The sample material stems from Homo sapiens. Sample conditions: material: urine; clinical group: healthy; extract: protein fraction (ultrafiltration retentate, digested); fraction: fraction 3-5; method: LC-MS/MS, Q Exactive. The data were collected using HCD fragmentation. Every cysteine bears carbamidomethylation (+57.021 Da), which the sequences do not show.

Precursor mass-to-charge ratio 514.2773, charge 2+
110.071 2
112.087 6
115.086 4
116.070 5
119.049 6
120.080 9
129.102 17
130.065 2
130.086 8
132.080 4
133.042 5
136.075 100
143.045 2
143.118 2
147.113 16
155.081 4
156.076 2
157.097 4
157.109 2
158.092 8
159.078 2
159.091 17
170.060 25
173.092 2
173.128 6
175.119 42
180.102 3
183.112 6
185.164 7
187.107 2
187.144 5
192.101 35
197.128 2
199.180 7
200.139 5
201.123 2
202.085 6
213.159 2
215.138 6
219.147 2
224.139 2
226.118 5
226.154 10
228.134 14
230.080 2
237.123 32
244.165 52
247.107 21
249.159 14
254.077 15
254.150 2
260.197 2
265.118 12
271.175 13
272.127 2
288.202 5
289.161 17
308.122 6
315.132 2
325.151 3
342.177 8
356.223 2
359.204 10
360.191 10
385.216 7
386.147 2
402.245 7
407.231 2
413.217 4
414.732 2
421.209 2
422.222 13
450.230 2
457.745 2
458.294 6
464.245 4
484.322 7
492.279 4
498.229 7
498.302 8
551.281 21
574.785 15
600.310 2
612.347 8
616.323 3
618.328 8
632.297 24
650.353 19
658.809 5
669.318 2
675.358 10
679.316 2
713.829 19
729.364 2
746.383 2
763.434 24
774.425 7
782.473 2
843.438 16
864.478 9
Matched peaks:
y1	147.113
y2	244.165
y3	407.231
y4	464.245
y5	551.281
y6	650.353
y7	763.434
y8	864.478
b2	265.118
y1-H2O	129.102
y1-NH3	130.086
y2-H2O	226.154
b2-H2O	247.107
b3-H2O	360.191
a2	237.123
internal-SGY	308.122
imm(Y)	136.075
Match: YTLVSGYPK
Reliability: very high, 99%
PTMs: none | Molecular formula: C49H74N10O14 | Theoretical neutral mass: 1026.5386 Da | Precursor error: +1.4 ppm | Bonds covered: 8 of 8 | From protein: Hemopexin (HPX, P02790) | Taxon: Homo sapiens | Neutral mass: 1026.540 Da